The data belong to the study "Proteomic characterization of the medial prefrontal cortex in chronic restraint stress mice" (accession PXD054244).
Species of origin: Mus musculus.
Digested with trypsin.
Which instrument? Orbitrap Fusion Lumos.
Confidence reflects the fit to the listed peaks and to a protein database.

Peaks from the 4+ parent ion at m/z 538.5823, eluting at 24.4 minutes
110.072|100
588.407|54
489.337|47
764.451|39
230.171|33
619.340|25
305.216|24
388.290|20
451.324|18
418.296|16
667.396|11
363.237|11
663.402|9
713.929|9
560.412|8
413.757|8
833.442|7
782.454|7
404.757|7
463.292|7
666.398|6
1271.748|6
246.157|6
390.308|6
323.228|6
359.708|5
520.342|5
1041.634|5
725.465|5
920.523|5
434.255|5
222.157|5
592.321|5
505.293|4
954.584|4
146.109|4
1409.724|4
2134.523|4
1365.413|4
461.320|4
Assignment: (+304.21)-IAVHTEK(+304.21)PESK(+304.21)
Certainty: 99%
Modifications: a TMTpro tag on the N-terminus, a TMTpro tag on K7 and a TMTpro tag on K11
Chemical formula: C78[13C]21H166N18[15N]6O27
Monoisotopic mass: 2150.2881 Da
Precursor error: +5.6 ppm
Share of listed intensity explained: 70%
Protein: Inactive tyrosine-protein kinase PEAK1 (Peak1, Q69Z38)
Protein positions: 429-439
Organism: Mus musculus
Neutral mass: 2150.300 Da
Fragment assignments: 451.324 [y1] | 667.396 [y3] | 764.451 [y4] | 663.402 [y6(2+)] | 713.929 [y7(2+)] | 782.454 [y8(2+)] | 418.296 [b1] | 489.337 [b2] | 588.407 [b3] | 725.465 [b4] | 363.237 [b4(2+)] | 413.757 [b5(2+)] | 463.292 [b7(3+)] | 520.342 [y2-H2O] | 404.757 [b5-H2O(2+)] | 390.308 [a1] | 560.412 [a3] | 110.072 [immonium H] | 305.216 [intact tag]